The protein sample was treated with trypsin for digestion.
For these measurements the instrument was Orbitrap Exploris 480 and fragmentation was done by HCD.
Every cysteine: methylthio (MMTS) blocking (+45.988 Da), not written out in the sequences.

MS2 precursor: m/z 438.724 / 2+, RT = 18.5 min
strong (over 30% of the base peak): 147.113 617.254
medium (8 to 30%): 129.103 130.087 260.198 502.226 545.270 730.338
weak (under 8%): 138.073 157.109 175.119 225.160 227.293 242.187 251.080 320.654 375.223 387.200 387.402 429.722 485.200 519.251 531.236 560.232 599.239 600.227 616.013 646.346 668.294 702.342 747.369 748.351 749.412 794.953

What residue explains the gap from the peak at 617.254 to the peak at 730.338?
A difference of 113.084 is observed; it matches leucine or isoleucine (L/I), residue mass 113.084.

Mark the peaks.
{"147.113": "y1+", "260.198": "y2+", "375.223": "y3+", "387.200": "b3+", "502.226": "b4+", "617.254": "b5+", "730.338": "b6+", "129.103": "y1-H2O+", "130.087": "y1-NH3+", "242.187": "y2-H2O+", "485.200": "b4-NH3+", "599.239": "b5-H2O+", "600.227": "b5-NH3+", "702.342": "a6+", "429.722": "precursor-H2O++"}

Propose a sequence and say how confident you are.
RTEDDIK, 0.95

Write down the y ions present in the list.
y1, y2 and y3.

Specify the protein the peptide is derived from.
Cytochrome b-c1 complex subunit Rieske-1, mitochondrial (UCR1-1, Q94JS0), residues 177 to 183; it is shared, with other genes numbering 5.